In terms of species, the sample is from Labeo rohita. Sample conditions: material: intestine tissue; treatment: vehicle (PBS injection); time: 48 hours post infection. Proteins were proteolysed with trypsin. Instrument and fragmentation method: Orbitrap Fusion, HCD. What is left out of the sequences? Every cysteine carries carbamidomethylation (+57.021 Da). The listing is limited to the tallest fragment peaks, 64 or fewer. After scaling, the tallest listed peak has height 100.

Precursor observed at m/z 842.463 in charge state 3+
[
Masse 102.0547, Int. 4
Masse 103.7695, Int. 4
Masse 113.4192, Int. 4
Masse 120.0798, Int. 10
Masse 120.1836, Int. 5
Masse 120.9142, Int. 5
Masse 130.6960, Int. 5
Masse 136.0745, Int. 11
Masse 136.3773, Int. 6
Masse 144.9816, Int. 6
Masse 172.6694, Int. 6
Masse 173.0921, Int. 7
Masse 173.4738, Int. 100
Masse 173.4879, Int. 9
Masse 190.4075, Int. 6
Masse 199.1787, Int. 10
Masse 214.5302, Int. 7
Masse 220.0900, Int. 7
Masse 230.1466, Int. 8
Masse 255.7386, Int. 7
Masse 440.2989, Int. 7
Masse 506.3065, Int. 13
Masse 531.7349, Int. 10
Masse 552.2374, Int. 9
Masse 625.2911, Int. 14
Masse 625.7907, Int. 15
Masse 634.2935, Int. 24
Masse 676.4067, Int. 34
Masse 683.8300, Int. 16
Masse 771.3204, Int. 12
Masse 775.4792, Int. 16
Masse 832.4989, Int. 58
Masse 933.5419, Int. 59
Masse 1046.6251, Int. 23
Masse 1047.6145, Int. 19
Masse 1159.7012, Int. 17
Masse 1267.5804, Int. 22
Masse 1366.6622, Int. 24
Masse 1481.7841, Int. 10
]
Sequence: EFVEEHPAGVTAVLLTGVGLFALR
Match confidence: 0.90
Mods: none
Calculated mass: 2524.3690 Da
Bonds covered: 9 of 23
Protein: Retinol dehydrogenase 11 (H4Q32_001591, A0ABQ8MIH1)
Organism: Labeo rohita
Measured neutral mass: 2524.367 Da
Peak annotations: 933.5419 y9, 832.4989 y8, 676.4067 y6, 634.2935 b12^2+, 1366.6622 b13, 1046.6251 y10, 1267.5804 b12, 1159.7012 y11, 775.4792 y7, 683.8300 b13^2+, 625.7907 b12-H2O^2+ M+1, 625.2911 b12-H2O^2+, 506.3065 y4, 771.3204 b6, 120.0798 imm F, 173.0921 int(TA), 102.0547 a1